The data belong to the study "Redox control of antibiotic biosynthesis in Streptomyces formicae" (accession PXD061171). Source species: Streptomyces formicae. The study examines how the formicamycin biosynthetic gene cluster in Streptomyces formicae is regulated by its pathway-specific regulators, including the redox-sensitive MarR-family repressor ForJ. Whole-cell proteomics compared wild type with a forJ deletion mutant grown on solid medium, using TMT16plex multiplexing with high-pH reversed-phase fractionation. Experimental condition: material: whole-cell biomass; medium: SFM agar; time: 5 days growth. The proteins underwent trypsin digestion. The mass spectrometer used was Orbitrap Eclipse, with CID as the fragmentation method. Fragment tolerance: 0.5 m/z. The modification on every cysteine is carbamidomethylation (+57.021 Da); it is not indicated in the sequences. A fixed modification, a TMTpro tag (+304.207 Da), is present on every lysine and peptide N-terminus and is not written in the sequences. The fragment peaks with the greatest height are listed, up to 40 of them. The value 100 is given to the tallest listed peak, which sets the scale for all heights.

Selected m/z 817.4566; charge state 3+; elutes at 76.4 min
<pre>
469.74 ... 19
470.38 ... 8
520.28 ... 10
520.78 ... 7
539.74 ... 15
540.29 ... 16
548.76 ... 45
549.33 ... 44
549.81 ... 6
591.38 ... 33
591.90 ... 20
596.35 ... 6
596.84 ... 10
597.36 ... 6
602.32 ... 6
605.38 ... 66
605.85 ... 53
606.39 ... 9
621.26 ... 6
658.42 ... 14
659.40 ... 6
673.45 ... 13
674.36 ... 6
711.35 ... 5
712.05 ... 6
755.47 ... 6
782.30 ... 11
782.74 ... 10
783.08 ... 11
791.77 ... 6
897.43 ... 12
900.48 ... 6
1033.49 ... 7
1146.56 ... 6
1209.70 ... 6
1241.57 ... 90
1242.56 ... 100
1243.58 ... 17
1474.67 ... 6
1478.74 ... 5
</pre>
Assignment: VVGLHQTGIPDEIEPSLSVR
Est. probability: 0.90
Precursor error: -0.9 ppm; Matched intensity: 41%; Organism: Streptomyces formicae; Precursor neutral mass: 2449.348 Da; Cleavage: one end was not made by the enzyme
Assignments: b6++ 469.74; b7++ 520.28; b8++ 548.76; b9++ 605.38; y11++ 621.26; y6 658.42; y6 iso1 659.40; b4 673.45; b4 iso1 674.36; b11++ 711.35; b14++ 897.43; y8 900.48; b9 1209.70; y11 1241.57